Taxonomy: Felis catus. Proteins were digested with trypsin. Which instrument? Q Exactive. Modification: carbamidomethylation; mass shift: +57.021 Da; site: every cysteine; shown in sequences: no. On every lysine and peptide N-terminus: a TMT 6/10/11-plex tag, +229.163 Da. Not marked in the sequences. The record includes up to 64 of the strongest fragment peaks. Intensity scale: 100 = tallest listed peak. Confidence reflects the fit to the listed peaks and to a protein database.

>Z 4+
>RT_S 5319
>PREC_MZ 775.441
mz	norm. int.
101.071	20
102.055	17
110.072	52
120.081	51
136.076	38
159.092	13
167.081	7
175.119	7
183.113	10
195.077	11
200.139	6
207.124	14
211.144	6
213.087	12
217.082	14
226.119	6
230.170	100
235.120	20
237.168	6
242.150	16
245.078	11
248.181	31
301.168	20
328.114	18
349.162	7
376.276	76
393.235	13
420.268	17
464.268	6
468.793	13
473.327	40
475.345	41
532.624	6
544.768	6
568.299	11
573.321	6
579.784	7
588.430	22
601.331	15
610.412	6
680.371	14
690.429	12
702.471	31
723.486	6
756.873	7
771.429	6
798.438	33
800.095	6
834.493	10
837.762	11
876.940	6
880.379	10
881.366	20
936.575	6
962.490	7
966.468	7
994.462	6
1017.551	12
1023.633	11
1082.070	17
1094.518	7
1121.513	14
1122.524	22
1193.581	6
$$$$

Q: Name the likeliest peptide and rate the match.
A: YAHVFDEFKPLVEEPHNLVK
Est. probability: 99%

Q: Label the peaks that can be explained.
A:
376.276,y1
475.345,y2
588.430,y3
702.471,y4
420.268,y5^2
936.575,y6
468.793,y6^2
393.235,b1
464.268,b2
601.331,b3
301.168,b3^2
962.490,b6
798.438,b9^2
532.624,b9^3
1017.551,b13^2
1082.070,b14^2
837.762,b17^3
207.124,internal PH-28
211.144,internal PL
217.082,internal DE-28
235.120,internal PH
245.078,internal DE
349.162,internal PHN
568.299,internal PLVEE
102.055,immonium E
110.072,immonium H
120.081,immonium F
136.076,immonium Y
230.170,tag ion

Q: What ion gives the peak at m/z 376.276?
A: m/z 376.276 is y1: the last residue (K), charge 1+.